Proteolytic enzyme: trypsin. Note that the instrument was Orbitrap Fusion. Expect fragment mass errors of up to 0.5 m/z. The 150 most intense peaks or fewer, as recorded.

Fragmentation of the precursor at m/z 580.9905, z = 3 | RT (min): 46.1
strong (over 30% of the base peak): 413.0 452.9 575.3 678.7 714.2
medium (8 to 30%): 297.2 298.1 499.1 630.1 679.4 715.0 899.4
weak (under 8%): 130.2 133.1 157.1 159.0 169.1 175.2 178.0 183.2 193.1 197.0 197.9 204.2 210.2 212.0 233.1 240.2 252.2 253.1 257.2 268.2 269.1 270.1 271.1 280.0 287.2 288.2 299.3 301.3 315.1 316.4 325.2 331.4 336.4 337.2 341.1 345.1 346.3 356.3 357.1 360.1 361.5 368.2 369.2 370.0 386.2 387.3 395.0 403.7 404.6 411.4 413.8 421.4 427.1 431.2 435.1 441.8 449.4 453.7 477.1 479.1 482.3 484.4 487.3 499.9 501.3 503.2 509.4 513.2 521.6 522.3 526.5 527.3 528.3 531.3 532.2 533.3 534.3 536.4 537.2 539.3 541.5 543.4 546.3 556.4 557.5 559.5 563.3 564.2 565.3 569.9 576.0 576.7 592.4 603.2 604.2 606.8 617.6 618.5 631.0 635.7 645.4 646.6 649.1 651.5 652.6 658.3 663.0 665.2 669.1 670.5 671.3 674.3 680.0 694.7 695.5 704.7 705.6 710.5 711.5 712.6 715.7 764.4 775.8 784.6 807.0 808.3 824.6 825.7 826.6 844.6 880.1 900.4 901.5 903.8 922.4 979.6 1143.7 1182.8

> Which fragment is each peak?
175.2: y1 +R | 501.3: y4 +GLR | 711.5: y6 +PL | 824.6: y7 +L | 413.0: y7++ | 499.1: y9++ +GD | 630.1: y11++ +VY | 678.7: y12++ +P | 452.9: y12+++ | 714.2: y13++ +A | 807.0: y14++ +W | 315.1: b2 +QW | 386.2: b3 +A | 297.2: b2-H2O | 298.1: b2-NH3 | 368.2: b3-H2O | 899.4: b8-H2O | 287.2: a2 | 575.3: prec-H2O+++ | 159.0: W immonium | 712.6: y6 isotope | 825.7: y7 isotope | 900.4: b8-H2O isotope

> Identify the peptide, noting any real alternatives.
#1 QWAPVYGDLPLGLRR: near certain